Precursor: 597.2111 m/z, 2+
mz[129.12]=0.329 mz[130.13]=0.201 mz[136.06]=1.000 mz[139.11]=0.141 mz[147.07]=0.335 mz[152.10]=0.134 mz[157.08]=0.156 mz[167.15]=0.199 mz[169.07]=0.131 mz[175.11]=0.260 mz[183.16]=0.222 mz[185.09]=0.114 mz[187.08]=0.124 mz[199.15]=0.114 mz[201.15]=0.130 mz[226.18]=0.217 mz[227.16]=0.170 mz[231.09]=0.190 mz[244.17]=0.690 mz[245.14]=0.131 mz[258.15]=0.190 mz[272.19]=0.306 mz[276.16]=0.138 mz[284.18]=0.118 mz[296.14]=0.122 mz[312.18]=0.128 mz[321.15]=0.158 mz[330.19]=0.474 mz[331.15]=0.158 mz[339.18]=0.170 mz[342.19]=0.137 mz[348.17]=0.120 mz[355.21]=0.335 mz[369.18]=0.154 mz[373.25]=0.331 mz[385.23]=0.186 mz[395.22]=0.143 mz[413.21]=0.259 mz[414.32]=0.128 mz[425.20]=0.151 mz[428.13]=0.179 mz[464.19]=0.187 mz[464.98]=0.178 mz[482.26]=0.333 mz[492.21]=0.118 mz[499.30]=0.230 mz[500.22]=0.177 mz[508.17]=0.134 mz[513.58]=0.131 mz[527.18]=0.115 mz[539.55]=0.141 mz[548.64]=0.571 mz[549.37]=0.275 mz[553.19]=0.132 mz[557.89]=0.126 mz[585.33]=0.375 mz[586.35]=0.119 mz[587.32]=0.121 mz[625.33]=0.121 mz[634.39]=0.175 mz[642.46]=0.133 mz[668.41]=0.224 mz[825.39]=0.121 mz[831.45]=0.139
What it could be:
- S(+79.97)PYT(+79.97)PDEPK | secure
Mods: phosphorylation on S1 and phosphorylation on T4 | Elemental formula: C46H70N10O23P2 | Matched intensity: 41% | Source protein: Amyloid-beta A4 precursor protein-binding family A member 1 (Apba1, B2RUJ5) | Location: 372-380 | Neutral mass: 1192.408 Da | Residues the ladder does not order: S1-Y3, P5-D6
Fragment matches:
mz[129.12]=0.329(y1-H2O) mz[130.13]=0.201(n/a) mz[136.06]=1.000(immonium Y) mz[139.11]=0.141(n/a) mz[147.07]=0.335(y1) mz[152.10]=0.134(n/a) mz[157.08]=0.156(n/a) mz[167.15]=0.199(b2-H3PO4) mz[169.07]=0.131(n/a) mz[175.11]=0.260(n/a) mz[183.16]=0.222(n/a) mz[185.09]=0.114(n/a) mz[187.08]=0.124(n/a) mz[199.15]=0.114(n/a) mz[201.15]=0.130(n/a) mz[226.18]=0.217(y2-H2O) mz[227.16]=0.170(n/a) mz[231.09]=0.190(n/a) mz[244.17]=0.690(y2) mz[245.14]=0.131(n/a) mz[258.15]=0.190(n/a) mz[272.19]=0.306(n/a) mz[276.16]=0.138(n/a) mz[284.18]=0.118(n/a) mz[296.14]=0.122(n/a) mz[312.18]=0.128(n/a) mz[321.15]=0.158(n/a) mz[330.19]=0.474(b3-H3PO4) mz[331.15]=0.158(n/a) mz[339.18]=0.170(n/a) mz[342.19]=0.137(n/a) mz[348.17]=0.120(n/a) mz[355.21]=0.335(y3-H2O) mz[369.18]=0.154(n/a) mz[373.25]=0.331(y3) mz[385.23]=0.186(n/a) mz[395.22]=0.143(n/a) mz[413.21]=0.259(n/a) mz[414.32]=0.128(n/a) mz[425.20]=0.151(n/a) mz[428.13]=0.179(b3) mz[464.19]=0.187(n/a) mz[464.98]=0.178(n/a) mz[482.26]=0.333(n/a) mz[492.21]=0.118(n/a) mz[499.30]=0.230(n/a) mz[500.22]=0.177(n/a) mz[508.17]=0.134(n/a) mz[513.58]=0.131(n/a) mz[527.18]=0.115(n/a) mz[539.55]=0.141(n/a) mz[548.64]=0.571(precursor-H3PO4 2+) mz[549.37]=0.275(n/a) mz[553.19]=0.132(n/a) mz[557.89]=0.126(n/a) mz[585.33]=0.375(y5) mz[586.35]=0.119(y5 isotope) mz[587.32]=0.121(n/a) mz[625.33]=0.121(n/a) mz[634.39]=0.175(n/a) mz[642.46]=0.133(n/a) mz[668.41]=0.224(y6-H3PO4) mz[825.39]=0.121(n/a) mz[831.45]=0.139(y7-H3PO4)

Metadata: The sample derives from Mus musculus. The measurements were made on Orbitrap Fusion Lumos. Fragment m/z values are accurate only to about 0.5.